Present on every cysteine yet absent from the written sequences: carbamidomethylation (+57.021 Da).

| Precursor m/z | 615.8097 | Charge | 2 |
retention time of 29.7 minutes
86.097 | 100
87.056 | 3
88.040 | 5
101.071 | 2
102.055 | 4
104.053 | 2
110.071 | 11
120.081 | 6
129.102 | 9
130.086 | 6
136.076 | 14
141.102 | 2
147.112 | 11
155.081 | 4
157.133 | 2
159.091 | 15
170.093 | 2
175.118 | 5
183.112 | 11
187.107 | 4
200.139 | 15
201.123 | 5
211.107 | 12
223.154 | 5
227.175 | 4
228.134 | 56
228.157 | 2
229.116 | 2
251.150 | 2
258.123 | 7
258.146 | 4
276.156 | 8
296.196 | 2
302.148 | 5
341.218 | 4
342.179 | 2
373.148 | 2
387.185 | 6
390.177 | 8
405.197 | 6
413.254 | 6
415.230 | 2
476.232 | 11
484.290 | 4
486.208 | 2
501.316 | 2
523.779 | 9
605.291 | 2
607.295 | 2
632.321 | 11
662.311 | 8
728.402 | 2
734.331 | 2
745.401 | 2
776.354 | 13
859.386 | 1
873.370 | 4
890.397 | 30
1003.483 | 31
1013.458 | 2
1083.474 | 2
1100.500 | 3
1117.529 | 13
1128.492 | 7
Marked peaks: [(147.112, "y1 +K"), (276.156, "y2 +E"), (405.197, "y3 +E"), (476.232, "y4 +A"), (662.311, "y5 +W"), (776.354, "y6 +N"), (890.397, "y7 +N"), (1003.483, "y8 +I"), (1117.529, "y9 +N"), (228.134, "b2 +IN"), (341.218, "b3 +I"), (129.102, "y1-H2O"), (130.086, "y1-NH3"), (258.146, "y2-H2O"), (387.185, "y3-H2O"), (873.370, "y7-NH3"), (1100.500, "y9-NH3"), (211.107, "b2-NH3"), (200.139, "a2"), (607.295, "p-NH3(2+)"), (258.123, "internal-WA"), (342.179, "internal-NIN"), (486.208, "internal-NNWA"), (86.097, "imm(L/I)"), (87.056, "imm(N)"), (102.055, "imm(E)"), (159.091, "imm(W)")]
Candidate: ININNWAEEK
P(correct): 0.99
Modified residues: none; Calculated monoisotopic mass: 1229.6041 Da; Matched intensity: 71%; Observed mass: 1229.605 Da

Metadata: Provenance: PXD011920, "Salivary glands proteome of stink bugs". Comparative proteomics of salivary glands from two phytophagous stink bugs, the invasive brown marmorated stink bug and the native southern green stink bug, to characterise salivary proteins potentially involved in plant-insect interactions. Salivary glands were dissected from mature females of each species and analysed by LC-MS/MS. Sample details: material: salivary glands (mature females); extract: soluble protein, trypsin digest. The peptides result from digestion with trypsin. Instrument | Q Exactive Plus.